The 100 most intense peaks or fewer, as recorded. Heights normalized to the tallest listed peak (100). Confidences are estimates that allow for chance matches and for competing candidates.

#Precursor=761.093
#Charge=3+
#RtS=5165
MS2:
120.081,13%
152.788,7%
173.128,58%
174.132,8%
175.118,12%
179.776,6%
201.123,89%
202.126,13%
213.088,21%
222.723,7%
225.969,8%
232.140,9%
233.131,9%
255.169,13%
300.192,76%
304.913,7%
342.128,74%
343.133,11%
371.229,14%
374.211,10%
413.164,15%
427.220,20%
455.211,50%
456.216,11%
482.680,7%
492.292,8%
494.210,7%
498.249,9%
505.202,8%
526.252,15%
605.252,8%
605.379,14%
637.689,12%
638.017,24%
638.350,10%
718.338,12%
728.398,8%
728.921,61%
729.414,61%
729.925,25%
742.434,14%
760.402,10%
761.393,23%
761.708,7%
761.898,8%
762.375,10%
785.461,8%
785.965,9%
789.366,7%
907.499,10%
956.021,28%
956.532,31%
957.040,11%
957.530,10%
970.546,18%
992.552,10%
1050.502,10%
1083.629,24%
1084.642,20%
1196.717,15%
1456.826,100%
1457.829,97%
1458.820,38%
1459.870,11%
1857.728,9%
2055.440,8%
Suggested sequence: SLVAPDEIPYLLDLHLFLGR
Certainty: 0.99
Other contenders: none
Theoretical neutral mass: 2280.2518 Da; Backbone bonds with an ion: 14 of 19; From protein: ATP-dependent RNA helicase DDX54 (DDX54, Q8TDD1); Measured neutral mass: 2280.257 Da; Specificity: one end was not made by the enzyme; Order not fixed by the main ion series: S1-L2, D6-E7, P9-Y10, D13-L14, F17-L18
Ions assigned: imm F 120.081; a2 173.128; a2 isotope 174.132; y1 175.118; b2 201.123; b2 isotope 202.126; internal PD 213.088; y2 232.140; b3 300.192; internal PDE 342.128; internal PDE isotope 343.133; b4 371.229; internal APDE 413.164; internal PDEI 455.211; internal PDEI isotope 456.216; y4 492.292; y5 605.379; y12(2+) 728.921; y6 742.434; y13(2+) 785.461; y13(2+) isotope 785.965; y15(2+) 907.499; y16(2+) 956.021; y8 970.546; y9 1083.629; y10 1196.717; y12 1456.826; y12 isotope 1457.829; y12 2nd isotope 1458.820

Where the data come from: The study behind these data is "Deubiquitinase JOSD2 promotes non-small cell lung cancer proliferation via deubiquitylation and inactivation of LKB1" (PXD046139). The sample was prepared from Homo sapiens. Conditions of this sample: material: cell lysate affinity pull-down. Peptides were generated by digestion with trypsin. Instrument = Q Exactive Plus; fragmentation = HCD.